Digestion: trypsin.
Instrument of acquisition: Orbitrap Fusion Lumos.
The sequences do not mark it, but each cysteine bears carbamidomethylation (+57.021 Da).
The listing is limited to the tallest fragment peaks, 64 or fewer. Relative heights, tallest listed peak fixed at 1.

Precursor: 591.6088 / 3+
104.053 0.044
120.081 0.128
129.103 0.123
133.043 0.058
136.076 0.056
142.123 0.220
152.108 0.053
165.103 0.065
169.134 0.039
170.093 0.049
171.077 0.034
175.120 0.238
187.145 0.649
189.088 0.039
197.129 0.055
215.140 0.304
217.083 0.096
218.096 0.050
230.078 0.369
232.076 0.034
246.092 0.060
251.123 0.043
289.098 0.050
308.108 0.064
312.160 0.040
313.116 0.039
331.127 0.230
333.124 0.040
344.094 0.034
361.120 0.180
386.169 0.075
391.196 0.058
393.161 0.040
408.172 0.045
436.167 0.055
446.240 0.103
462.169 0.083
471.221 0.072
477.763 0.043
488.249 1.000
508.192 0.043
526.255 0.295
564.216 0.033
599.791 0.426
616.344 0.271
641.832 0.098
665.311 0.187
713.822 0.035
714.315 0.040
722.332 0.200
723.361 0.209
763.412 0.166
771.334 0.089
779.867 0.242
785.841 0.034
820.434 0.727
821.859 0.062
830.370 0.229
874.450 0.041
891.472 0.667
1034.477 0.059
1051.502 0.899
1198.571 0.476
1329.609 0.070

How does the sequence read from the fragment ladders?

A precursor at m/z 591.6088 with charge 3+ means a neutral mass of 1771.805 Da.

y series, reading in from the C-terminus, initial value water plus a proton (19.018):
y1 175.120: +156.102 = R
y3 391.196: +216.076 = a mass that would fit D + T, or E + S
y4 488.249: +97.053 = P
y5 616.344: +128.095 = K
y6 763.412: +147.068 = F
y7 820.434: +57.022 = G
y8 891.472: +71.038 = A
y9 1051.502: +160.030 = C(+57.02)
y10 1198.571: +147.069 = F
y11 1329.609: +131.038 = M
From the last y ion to the intact peptide (MH+): 443.20 = an unresolved gap

Reading, N- to C-terminus: (443.20 Da)MFCAGFKP(216.076 Da)R (unresolved stretches are given as masses).

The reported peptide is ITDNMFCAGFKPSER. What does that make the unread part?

443.20 Da is ITDN, whose residues add up to 443.202.
216.076 Da is SE, whose residues add up to 216.075.
The whole peptide comes to 1771.802 Da, against 1771.805 measured.

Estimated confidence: 0.99
Marked peaks:
  104.05 imm(M)
  120.08 imm(F)
  133.04 imm(C(cam))
  175.12 y1
  187.15 a2
  189.09 internal-TD-CO
  197.13 b2-H2O
  215.14 b2
  217.08 internal-TD
  218.10 internal-NM-CO
  230.08 internal-DN
  232.08 internal-CA
  246.09 internal-NM
  289.10 internal-CAG
  308.11 internal-FC
  312.16 b3-H2O
  313.12 internal-TDN-H2O
  331.13 internal-TDN
  361.12 internal-DNM
  391.20 y3
  393.16 internal-NMF
  436.17 internal-FCAG
  446.24 y8^2+
  462.17 internal-TDNM
  471.22 y4-NH3
  488.25 y4
  508.19 internal-DNMF
  526.26 y9^2+
  599.79 y10^2+
  616.34 y5
  665.31 y11^2+
  713.82 y12-NH3^2+
  722.33 y12^2+
  763.41 y6
  771.33 y13-NH3^2+
  820.43 y7
  821.86 y14-NH3^2+
  830.37 y14^2+
  874.45 y8-NH3
  891.47 y8
  1034.48 y9-NH3
  1051.50 y9
  1198.57 y10
  1329.61 y11